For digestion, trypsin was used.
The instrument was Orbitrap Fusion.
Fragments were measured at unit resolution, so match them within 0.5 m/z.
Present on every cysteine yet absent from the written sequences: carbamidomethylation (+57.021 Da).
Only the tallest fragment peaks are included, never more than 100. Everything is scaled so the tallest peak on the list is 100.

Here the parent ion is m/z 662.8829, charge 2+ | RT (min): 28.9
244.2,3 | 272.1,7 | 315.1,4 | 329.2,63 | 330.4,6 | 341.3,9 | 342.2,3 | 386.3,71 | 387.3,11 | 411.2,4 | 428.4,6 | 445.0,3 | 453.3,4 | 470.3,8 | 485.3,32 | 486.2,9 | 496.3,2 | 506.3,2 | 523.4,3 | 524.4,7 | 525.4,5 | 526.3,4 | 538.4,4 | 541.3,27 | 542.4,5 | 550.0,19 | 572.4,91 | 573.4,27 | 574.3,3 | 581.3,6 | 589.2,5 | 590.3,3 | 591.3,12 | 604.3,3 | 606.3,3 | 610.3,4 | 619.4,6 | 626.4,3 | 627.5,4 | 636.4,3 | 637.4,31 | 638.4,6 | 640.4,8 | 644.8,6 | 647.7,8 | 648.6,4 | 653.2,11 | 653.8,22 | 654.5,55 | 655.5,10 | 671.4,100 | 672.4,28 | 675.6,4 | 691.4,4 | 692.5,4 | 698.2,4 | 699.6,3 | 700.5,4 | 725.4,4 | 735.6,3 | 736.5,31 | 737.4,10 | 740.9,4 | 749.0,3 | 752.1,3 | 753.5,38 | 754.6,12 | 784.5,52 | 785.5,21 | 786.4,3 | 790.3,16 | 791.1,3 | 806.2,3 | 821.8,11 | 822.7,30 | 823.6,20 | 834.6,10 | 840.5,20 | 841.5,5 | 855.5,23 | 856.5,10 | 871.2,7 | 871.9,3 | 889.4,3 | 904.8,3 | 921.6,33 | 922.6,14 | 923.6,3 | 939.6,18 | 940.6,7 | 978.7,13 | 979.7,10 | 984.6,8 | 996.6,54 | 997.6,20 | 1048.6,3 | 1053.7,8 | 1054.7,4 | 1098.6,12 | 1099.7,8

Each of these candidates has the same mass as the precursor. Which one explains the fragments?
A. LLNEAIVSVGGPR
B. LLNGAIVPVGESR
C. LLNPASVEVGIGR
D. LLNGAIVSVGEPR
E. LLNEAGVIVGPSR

The peptide is LLNEAIVSVGGPR (A). b and y ion matches: 22 for A, 8 for B, 6 for C, 10 for D and 11 for E.

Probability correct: 99%
Ions assigned:
| m/z | ion |
|---|---|
| 671.4 | y7 |
| 572.4 | y6 |
| 386.3 | y4 |
| 329.2 | y3 |
| 996.6 | b10 |
| 784.5 | y8 |
| 753.5 | b7 |
| 921.6 | b9-H2O |
| 485.3 | y5 |
| 736.5 | b7-NH3 |
| 637.4 | b6-NH3 |
| 672.4 | y7 M+1 |
| 573.4 | y6 M+1 |
| 541.3 | b5 |
| 855.5 | y9 |
| 653.8 | parent-H2O^2 |
| 785.5 | y8 M+1 |
| 997.6 | b10 M+1 |
| 840.5 | b8 |
| 550.0 | y11^2 |
| 939.6 | b9 |
| 922.6 | b9-H2O M+1 |
| 978.7 | b10-H2O |
| 754.6 | b7 M+1 |
| 1098.6 | y11 |
| 387.3 | y4 M+1 |
| 856.5 | y9 M+1 |
| 979.7 | b10-H2O M+1 |
| 737.4 | b7-NH3 M+1 |
| 486.2 | y5 M+1 |
| 341.3 | b3 |
| 470.3 | b4 |
| 984.6 | y10 |
| 1099.7 | y11 M+1 |
| 1053.7 | b11 |
| 940.6 | b9 M+1 |
| 272.1 | y2 |
| 638.4 | b6-NH3 M+1 |
| 841.5 | b8 M+1 |
| 542.4 | b5 M+1 |
| 1054.7 | b11 M+1 |
| 453.3 | b4-NH3 |
| 636.4 | b6-H2O |
| 523.4 | b5-H2O |
| 626.4 | a6 |